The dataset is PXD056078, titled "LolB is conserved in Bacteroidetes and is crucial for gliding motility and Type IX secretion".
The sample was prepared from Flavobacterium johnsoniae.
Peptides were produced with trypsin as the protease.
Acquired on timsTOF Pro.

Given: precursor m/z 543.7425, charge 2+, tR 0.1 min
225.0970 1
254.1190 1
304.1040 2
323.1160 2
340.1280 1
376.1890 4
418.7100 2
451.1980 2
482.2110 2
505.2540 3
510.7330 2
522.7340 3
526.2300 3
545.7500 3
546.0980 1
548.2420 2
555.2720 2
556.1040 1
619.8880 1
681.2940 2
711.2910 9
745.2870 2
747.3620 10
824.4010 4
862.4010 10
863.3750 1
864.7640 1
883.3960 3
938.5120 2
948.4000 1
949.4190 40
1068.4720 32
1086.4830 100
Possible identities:
* HSDEIESNR (prob. 99%)
Elemental formula: C42H67N15O19 | Monoisotopic mass: 1085.4738 Da | Share of listed intensity explained: 64% | Bond coverage: 4 of 8 | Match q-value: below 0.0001 | Neutral mass: 1085.470 Da | Order not shown by the fragments: E4-E6, S7-R9
Peak labels:
1086.4830,precursor
949.4190,y(8)
747.3620,y(6)
711.2910,b(6)
376.1890,y(3)
340.1280,b(3)
225.0970,b(2)